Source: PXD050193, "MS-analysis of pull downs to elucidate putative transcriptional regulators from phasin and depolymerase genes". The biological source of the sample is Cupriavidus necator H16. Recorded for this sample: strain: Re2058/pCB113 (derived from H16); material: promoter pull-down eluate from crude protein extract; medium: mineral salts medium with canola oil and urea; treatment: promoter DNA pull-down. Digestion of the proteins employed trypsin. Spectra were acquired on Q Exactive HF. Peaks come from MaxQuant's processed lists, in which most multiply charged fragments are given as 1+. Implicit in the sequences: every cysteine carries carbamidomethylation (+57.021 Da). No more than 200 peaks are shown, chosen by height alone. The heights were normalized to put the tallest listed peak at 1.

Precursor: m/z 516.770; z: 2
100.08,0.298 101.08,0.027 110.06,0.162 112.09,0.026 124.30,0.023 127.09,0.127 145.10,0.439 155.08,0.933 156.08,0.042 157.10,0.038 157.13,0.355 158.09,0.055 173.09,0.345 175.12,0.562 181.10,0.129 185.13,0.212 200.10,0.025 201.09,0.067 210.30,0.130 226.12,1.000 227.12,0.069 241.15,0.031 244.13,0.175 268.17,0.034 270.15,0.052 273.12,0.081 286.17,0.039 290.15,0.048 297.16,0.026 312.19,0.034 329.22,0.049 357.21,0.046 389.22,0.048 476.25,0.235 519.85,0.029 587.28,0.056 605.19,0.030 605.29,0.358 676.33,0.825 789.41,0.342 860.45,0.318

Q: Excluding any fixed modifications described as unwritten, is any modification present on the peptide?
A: No modification to report.

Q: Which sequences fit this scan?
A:
#1 ATALAESVDR	0.99

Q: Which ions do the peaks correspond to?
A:
imm R-NH3 112.09
a2 145.10
b2-H2O 155.08
b2-H2O isotope 156.08
int AL-CO 157.13
y1-NH3 158.09
b2 173.09
y1 175.12
int AL 185.13
int AE 201.09
b3-H2O 226.12
b3-H2O isotope 227.12
b3 244.13
int TAL-H2O 268.17
y2-NH3 273.12
int TAL 286.17
y2 290.15
a4 329.22
b4 357.21
y3 389.22
y4 476.25
y5-H2O 587.28
y5 605.29
y6 676.33
y7 789.41
y8 860.45

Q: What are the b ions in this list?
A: b2, b3 and b4.